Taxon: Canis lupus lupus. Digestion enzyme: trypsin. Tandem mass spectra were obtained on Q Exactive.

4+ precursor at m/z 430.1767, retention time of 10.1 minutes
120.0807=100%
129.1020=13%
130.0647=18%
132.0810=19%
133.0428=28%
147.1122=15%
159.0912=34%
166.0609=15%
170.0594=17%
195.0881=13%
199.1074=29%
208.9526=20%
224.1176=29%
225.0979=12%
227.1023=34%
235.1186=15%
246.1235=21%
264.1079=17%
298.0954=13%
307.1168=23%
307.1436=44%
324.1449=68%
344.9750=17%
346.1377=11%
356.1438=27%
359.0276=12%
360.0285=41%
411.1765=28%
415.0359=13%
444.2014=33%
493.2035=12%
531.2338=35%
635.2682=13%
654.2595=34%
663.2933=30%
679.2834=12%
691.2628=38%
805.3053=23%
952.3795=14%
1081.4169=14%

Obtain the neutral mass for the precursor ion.
The neutral mass is 1716.678 Da, from (m/z − 1.00728) × 4.

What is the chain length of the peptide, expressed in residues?
Length: 13 residues.

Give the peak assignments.
120.0807 is F immonium | 129.1020 is y_1-H2O | 133.0428 is C(cam) immonium | 147.1122 is y_1 | 159.0912 is W immonium | 199.1074 is internal PE-CO | 225.0979 is internal SH | 227.1023 is internal PE | 235.1186 is internal HP | 246.1235 is a_2 | 298.0954 is internal HC(cam) | 307.1436 is y_2 | 324.1449 is internal WH | 346.1377 is y_5^2+ | 356.1438 is internal PEE | 411.1765 is b_3 | 444.2014 is y_3 | 493.2035 is internal HPEE | 531.2338 is y_4 | 654.2595 is y_10^2+ | 691.2628 is y_5 | 805.3053 is y_6 | 952.3795 is y_7 | 1081.4169 is y_8

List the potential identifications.
SWHPEEFNC(cam)SHC(cam)K
Assignment confidence: very high, 99%

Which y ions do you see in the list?
y1, y2, y3, y4, y5, y6, y7, y8 and y10.